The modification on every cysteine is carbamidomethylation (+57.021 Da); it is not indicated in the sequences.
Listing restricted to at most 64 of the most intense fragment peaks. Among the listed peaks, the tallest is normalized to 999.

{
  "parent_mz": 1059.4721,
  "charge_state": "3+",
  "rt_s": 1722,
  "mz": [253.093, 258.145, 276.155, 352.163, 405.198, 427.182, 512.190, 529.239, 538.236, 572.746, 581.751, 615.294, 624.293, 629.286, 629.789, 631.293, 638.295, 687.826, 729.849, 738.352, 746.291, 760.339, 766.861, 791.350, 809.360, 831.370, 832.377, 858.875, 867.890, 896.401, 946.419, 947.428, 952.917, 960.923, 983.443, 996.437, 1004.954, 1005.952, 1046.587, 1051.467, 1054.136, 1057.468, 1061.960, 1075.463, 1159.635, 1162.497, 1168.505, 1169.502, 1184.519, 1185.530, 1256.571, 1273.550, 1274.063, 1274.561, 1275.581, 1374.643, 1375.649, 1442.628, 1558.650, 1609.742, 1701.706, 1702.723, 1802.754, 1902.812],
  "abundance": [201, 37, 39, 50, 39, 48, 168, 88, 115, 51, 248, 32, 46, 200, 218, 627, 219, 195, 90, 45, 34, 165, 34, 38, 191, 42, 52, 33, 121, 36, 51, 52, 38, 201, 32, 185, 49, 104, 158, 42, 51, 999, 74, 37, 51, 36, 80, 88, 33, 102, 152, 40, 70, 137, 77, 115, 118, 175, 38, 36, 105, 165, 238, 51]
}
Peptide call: HDVCPTVHESLVTGSDGEAQPEAEPEEEK
Reliability: 99%
Modifications: only the fixed ones
Calculated monoisotopic mass: 3175.3888 Da
Error: +1.8 ppm
Explained intensity: 85%
Cleavages seen: 21 of 28
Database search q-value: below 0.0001
Taxon: Cupriavidus necator
Marked peaks: 253.093 = b2+, 258.145 = y2-H2O+, 276.155 = y2+, 352.163 = b3+, 405.198 = y3+, 427.182 = internal PEAE, 512.190 = b4+, 529.239 = y9++, 538.236 = b9++, 572.746 = b10-H2O++, 581.751 = b10++, 629.286 = b11-H2O++, 629.789 = b11-H2O++ isotope, 631.293 = y5+, 638.295 = b11++, 687.826 = b12++, 738.352 = b13++, 760.339 = y6+, 766.861 = b14++, 791.350 = b7-H2O+, 809.360 = b7+, 831.370 = y7+, 867.890 = b16++, 896.401 = b17++, 946.419 = b8+, 947.428 = b8+ isotope, 960.923 = b18++, 996.437 = b19++, 1051.467 = y20++, 1057.468 = y9+, 1075.463 = b9+, 1162.497 = b10+, 1168.505 = y10-NH3+, 1169.502 = y10-NH3+ isotope, 1184.519 = y22++, 1185.530 = y10+, 1256.571 = y11+, 1273.550 = b24++, 1275.581 = b11+, 1374.643 = b12+, 1375.649 = b12+ isotope, 1442.628 = y13+, 1701.706 = y16+, 1702.723 = y16+ isotope, 1802.754 = y17+, 1902.812 = b18-H2O+

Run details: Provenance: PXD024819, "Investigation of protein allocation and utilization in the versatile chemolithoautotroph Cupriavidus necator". The sample material stems from Cupriavidus necator H16. Recorded for this sample: strain: H16 (DSM 428); genome: GCA_000009285.2; material: whole cells; setting: chemostat steady state; medium: minimal medium, ammonium limitation (fructose carbon source); dilution rate: 0.20 per hour. The digesting enzyme was trypsin. For these measurements the instrument was Q Exactive HF and fragmentation was done by HCD.